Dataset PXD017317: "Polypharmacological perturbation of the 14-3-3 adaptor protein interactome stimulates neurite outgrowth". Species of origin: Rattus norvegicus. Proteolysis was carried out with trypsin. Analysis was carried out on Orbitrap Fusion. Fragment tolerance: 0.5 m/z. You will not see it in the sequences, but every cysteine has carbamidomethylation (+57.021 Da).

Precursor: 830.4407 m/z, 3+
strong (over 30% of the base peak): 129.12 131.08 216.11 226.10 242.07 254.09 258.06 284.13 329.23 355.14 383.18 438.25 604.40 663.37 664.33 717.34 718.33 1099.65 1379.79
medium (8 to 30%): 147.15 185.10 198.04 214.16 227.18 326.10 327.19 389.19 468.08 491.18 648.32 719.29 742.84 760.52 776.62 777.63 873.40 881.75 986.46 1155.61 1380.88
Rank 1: ASLQSQLPEGVPQHQLLPQYQK (confidence 90%)
PTMs: none | Error: -2.9 ppm | Protein: TGF-beta activated kinase 1/MAP3K7 binding protein 1 (Tab1, A0A0U1RRU5) | Position in protein: 180-201 | Organism: Rattus norvegicus | Precursor neutral mass: 2488.300 Da | Order not fixed by the main ion series: A1-L7, P8-V11, Q13-L16, P18-Q19, Y20-Q21
Peak labels: 147.15 = y(1)+, 438.25 = y(3)+, 663.37 = y(5)+, 776.62 = y(6)+, 389.19 = y(6)++, 1379.79 = y(11)+, 881.75 = y(15)++, 604.40 = b(12)++, 129.12 = y(1)-H2O+, 383.18 = b(4)-NH3+, 131.08 = a(2)+, 664.33 = y(5)+ iso1, 1380.88 = y(11)+ iso1